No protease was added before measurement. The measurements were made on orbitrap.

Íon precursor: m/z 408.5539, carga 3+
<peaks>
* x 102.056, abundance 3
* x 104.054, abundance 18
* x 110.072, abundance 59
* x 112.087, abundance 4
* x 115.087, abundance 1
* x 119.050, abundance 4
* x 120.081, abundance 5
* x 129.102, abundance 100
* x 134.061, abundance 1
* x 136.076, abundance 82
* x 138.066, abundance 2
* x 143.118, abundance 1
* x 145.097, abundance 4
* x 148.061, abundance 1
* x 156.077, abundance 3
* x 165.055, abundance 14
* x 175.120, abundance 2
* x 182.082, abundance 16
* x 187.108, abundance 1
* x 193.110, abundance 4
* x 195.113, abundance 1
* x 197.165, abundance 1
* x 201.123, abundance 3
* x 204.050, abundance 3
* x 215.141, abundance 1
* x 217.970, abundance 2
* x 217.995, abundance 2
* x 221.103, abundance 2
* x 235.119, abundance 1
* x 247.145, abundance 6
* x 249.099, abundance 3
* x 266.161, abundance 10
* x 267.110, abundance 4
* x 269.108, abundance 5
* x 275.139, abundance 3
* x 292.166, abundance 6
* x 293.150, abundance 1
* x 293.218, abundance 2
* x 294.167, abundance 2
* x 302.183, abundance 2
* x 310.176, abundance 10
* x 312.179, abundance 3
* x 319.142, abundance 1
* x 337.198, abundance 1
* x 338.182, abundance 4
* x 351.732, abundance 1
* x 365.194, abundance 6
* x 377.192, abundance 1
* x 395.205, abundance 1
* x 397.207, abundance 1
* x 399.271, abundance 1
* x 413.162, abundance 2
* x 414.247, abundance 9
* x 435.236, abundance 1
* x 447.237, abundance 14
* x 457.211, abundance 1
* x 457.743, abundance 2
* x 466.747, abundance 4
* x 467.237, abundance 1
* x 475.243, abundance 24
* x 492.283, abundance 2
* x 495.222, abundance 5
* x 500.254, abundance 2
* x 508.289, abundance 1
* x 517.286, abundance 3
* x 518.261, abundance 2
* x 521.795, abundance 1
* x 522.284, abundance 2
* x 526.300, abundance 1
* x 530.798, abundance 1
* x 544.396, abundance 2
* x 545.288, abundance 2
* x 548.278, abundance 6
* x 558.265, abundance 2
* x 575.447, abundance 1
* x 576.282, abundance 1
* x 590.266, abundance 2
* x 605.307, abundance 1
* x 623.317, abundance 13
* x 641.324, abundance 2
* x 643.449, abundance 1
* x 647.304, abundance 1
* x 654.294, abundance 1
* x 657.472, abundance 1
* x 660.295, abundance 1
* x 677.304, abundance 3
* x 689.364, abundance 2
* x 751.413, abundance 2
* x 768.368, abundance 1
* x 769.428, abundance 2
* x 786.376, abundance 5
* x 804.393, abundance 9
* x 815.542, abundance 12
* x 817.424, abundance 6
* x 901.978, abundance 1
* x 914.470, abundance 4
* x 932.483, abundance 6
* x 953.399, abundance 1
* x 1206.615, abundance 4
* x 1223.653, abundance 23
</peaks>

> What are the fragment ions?
182.082 y1, 310.176 y2, 447.237 y3, 576.282 y4, 689.364 y5, 804.393 y6, 932.483 y7, 466.747 y7^2+, 548.278 y8^2+, 292.166 b2, 914.470 b7, 457.743 b7^2+, 521.795 b8^2+, 293.150 y2-17, 558.265 y4-18, 786.376 y6-18, 275.139 b2-17, 517.286 b4-18, 518.261 b4-17, 1223.653 prec, 377.192 int EHK-18, 395.205 int EHK, 495.222 int DLEH, 508.289 int LEHK, 102.056 immonium E, 110.072 immonium H, 136.076 immonium Y

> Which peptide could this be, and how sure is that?
KYKDLEHKY
Est. probability: 99%

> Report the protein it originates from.
Angiopoietin-related protein 2 (ANGPTL2, Q9UKU9), residues 175 to 183.

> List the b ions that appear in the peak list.
b2, b7 and b8.

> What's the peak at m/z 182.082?
What appears at m/z 182.082 is y1, namely the last residue (Y), charge 1+.

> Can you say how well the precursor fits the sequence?
That is an error of +4.3 ppm, since the calculated m/z is 408.5522.